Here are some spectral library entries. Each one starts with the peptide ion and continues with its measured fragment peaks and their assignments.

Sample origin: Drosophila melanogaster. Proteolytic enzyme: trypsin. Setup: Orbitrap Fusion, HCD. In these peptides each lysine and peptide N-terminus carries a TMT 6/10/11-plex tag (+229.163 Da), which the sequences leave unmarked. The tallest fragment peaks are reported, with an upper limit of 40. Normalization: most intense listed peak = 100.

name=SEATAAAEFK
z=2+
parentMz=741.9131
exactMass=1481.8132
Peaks
- 176.160 | 7
- 186.153 | 4
- 188.160 | 9
- 230.170 | 100 tag ion
- 289.208 | 12 a1
- 317.202 | 24 b1
- 376.276 | 42 y1
- 418.250 | 20 a2
- 446.245 | 54 b2
- 489.288 | 12 a3
- 517.283 | 37 b3
- 523.345 | 52 y2
- 574.304 | 9
- 590.336 | 11 a4
- 600.320 | 7 b4-H2O
- 618.331 | 43 b4
- 652.388 | 26 y3
- 661.373 | 10 a5
- 671.357 | 9 b5-H2O
- 689.368 | 50 b5
- 719.902 | 5
- 723.425 | 33 y4
- 732.411 | 6 a6
- 732.910 | 15 parent-H2O++
- 760.405 | 55 b6
- 794.463 | 31 y5
- 831.443 | 36 b7
- 865.500 | 23 y6
- 932.491 | 5 a8
- 960.486 | 41 b8
- 966.548 | 19 y7
- 1037.585 | 15 y8
- 1107.554 | 10 b9
- 1125.565 | 5
- 1166.629 | 7 y9
- 1253.660 | 10
- 1307.683 | 5
- 1324.697 | 19
- 1325.697 | 38
- 1327.704 | 27
//
Conf.: 99%

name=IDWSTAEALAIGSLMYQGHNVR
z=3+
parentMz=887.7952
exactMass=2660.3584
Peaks
- 157.133 | 12 int AL-CO
- 173.092 | 10 int TA
- 175.119 | 14 y1
- 185.128 | 10 int AL
- 201.087 | 31 int AE
- 230.170 | 29 tag ion
- 343.253 | 11 b1
- 376.275 | 11
- 388.230 | 12 y3
- 398.712 | 24
- 407.718 | 22
- 443.236 | 51
- 452.241 | 18
- 458.280 | 36 b2
- 498.751 | 13
- 508.260 | 10 y4-NH3
- 516.763 | 33
- 525.288 | 11 y4
- 552.281 | 21
- 582.310 | 34 y5
- 644.361 | 24 b3
- 710.368 | 25 y6
- 713.380 | 13 b4-H2O
- 731.392 | 34 b4
- 814.429 | 44 b5-H2O
- 832.439 | 55 b5
- 873.431 | 44 y7
- 903.476 | 52 b6
- 1004.471 | 46 y8
- 1032.518 | 80 b7
- 1103.555 | 100 b8
- 1117.554 | 17 y9
- 1204.587 | 20 y10
- 1216.639 | 23 b9
- 1261.608 | 79 y11
- 1287.676 | 17 b10
- 1374.692 | 26 y12
- 1375.694 | 28 y12 iso1
- 1445.727 | 19 y13
- 1446.732 | 25 y13 iso1
//
Conf.: 99%

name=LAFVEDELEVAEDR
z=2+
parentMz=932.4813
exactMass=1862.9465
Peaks
- 120.081 | 11 immonium F
- 136.076 | 12
- 175.119 | 44 y1
- 176.159 | 4
- 188.159 | 11
- 230.170 | 100 tag ion
- 243.133 | 4 int EL
- 245.076 | 3 int ED
- 248.180 | 10
- 290.145 | 18 y2
- 315.258 | 21 a1
- 343.254 | 40 b1
- 376.275 | 21
- 386.295 | 8 a2
- 414.291 | 36 b2
- 473.327 | 4
- 476.346 | 4
- 533.363 | 3 a3
- 561.358 | 26 b3
- 589.293 | 9 y5
- 660.426 | 10 b4
- 774.417 | 5
- 789.469 | 8 b5
- 831.417 | 5 y7
- 904.497 | 20 b6
- 937.488 | 3
- 960.460 | 17 y8
- 1033.537 | 12 b7
- 1034.541 | 20
- 1075.485 | 4 y9
- 1147.620 | 4
- 1204.538 | 7 y10
- 1275.661 | 8 b9
- 1303.596 | 8 y11
- 1450.666 | 4 y12
- 1451.675 | 5 y12 iso1
- 1521.700 | 12 y13
- 1522.703 | 16 y13 iso1
- 1706.822 | 5
- 1708.827 | 14
//
Conf.: 99%

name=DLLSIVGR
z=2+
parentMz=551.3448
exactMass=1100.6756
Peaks
- 136.076 | 8
- 158.092 | 14 y1-NH3
- 175.119 | 35 y1
- 197.055 | 15
- 215.066 | 82
- 215.113 | 14 y2-NH3
- 230.170 | 54 tag ion
- 263.106 | 9
- 283.128 | 10
- 300.155 | 37
- 314.182 | 9 y3-NH3
- 328.150 | 48
- 345.197 | 33 b1
- 354.165 | 8
- 376.275 | 100
- 382.160 | 9
- 399.186 | 10
- 430.285 | 10 a2
- 458.281 | 22 b2
- 475.343 | 70
- 531.324 | 11 y5
- 542.339 | 9 parent-H2O++
- 571.364 | 26 b3
- 588.427 | 37
- 640.386 | 20 b4-H2O
- 644.408 | 13 y6
- 658.396 | 65 b4
- 692.417 | 9
- 703.454 | 52
- 743.485 | 8 a5
- 747.944 | 10
- 753.469 | 16 b5-H2O
- 757.492 | 51 y7
- 771.480 | 33 b5
- 774.491 | 27
- 870.549 | 10 b6
- 872.519 | 12
- 943.556 | 20
- 944.555 | 48
- 946.563 | 44
//
Conf.: 99%

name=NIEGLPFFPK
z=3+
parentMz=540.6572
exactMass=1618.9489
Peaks
- 120.081 | 26 immonium F
- 217.133 | 26 int PF-CO
- 230.170 | 20 tag ion
- 237.168 | 16 y2++
- 245.128 | 18 int PF
- 267.149 | 1
- 315.259 | 2
- 316.198 | 2
- 316.216 | 1 a1
- 343.254 | 3
- 344.212 | 12 b1
- 376.275 | 39 y1
- 386.259 | 1
- 392.196 | 2 int PFF
- 414.290 | 4
- 429.301 | 6 a2
- 457.296 | 11 b2
- 472.324 | 1
- 473.328 | 100 y2
- 489.359 | 6
- 505.317 | 1
- 515.338 | 2
- 525.600 | 2
- 543.333 | 8
- 558.344 | 3 a3
- 586.339 | 16 b3
- 615.366 | 2 a4
- 620.396 | 14 y3
- 643.360 | 66 b4
- 695.338 | 2
- 728.449 | 22 a5
- 738.434 | 2 b5-H2O
- 756.444 | 52 b5
- 767.464 | 4 y4
- 853.497 | 3 b6
- 864.518 | 3 y5
- 865.520 | 3 y5 iso1
- 972.571 | 4 a7
- 973.574 | 5 a7 iso1
- 1000.565 | 6 b7
//
Conf.: 99%